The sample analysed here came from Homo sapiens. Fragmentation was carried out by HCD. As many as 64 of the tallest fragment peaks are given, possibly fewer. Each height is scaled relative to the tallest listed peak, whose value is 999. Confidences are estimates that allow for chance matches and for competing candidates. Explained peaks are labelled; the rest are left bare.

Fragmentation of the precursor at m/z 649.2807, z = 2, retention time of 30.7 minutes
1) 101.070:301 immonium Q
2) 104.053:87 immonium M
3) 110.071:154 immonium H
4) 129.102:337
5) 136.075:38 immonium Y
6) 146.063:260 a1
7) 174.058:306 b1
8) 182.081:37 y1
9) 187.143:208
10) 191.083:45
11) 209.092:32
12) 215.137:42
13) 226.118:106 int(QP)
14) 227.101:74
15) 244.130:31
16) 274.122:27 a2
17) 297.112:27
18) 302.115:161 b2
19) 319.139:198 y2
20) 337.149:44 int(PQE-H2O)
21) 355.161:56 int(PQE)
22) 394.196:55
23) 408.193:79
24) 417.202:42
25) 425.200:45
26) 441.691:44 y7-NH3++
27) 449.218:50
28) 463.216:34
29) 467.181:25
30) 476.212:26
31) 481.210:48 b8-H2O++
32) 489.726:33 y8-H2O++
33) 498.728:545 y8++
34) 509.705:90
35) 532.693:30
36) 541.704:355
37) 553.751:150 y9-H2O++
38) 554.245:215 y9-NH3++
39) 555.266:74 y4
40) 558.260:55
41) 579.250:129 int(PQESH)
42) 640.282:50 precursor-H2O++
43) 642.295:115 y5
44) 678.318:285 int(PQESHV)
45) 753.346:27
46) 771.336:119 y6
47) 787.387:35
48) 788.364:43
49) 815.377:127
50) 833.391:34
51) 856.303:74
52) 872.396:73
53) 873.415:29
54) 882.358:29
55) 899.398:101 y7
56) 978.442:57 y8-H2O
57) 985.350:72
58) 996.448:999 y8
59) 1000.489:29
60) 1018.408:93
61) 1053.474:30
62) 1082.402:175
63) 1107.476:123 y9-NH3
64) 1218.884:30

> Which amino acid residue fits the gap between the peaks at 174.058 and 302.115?
The separation is 128.057, consistent with glutamine (Q) at residue mass 128.059.

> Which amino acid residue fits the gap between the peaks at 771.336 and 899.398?
Between the peaks lies a gap of 128.062, matching glutamine (Q), for which the residue mass is 128.059.

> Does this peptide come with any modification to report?
Yes. On the peptide: acetylation on the N-terminus.

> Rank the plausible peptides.
(+42.01)-MQPQESHVHY (0.90)

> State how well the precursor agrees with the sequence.
The computed m/z is 649.2851; the error is therefore -6.8 ppm.